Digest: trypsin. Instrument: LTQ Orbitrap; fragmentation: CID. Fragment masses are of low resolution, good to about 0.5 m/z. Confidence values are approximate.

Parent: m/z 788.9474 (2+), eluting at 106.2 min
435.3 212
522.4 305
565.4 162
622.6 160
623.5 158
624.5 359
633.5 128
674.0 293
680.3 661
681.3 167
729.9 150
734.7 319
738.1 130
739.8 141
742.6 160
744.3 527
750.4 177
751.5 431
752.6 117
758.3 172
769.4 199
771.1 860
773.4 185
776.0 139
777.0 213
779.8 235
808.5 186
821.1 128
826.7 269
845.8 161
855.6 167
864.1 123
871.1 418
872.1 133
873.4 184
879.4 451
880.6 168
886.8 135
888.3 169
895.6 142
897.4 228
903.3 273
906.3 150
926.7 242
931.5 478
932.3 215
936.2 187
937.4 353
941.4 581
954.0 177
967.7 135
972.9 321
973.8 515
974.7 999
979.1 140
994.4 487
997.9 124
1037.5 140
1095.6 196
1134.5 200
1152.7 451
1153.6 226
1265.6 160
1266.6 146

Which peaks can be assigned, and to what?
y3 435.3; y4 522.4; b6-H2O 565.4; y12²⁺ 633.5; y6 680.3; y6 iso1 681.3; y7 751.5; y7 iso1 752.6; precursor-H2O²⁺ 779.8; b8-H2O 808.5; b9-H2O 879.4; b9-H2O iso1 880.6; b9 897.4; y8 937.4; y9 994.4; b11-H2O 1037.5; y10 1095.6; y11 1152.7; y11 iso1 1153.6; y12 1265.6; y12 iso1 1266.6

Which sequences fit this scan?
VLVLGTGWAGTSFLR
Chance of being right: 0.99

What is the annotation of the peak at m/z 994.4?
m/z 994.4 is y9: the last 9 residues (GWAGTSFLR), charge 1+.

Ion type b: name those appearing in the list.
b9.

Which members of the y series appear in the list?
y3, y4, y6, y7, y8, y9, y10, y11 and y12.

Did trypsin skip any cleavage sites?
None were missed.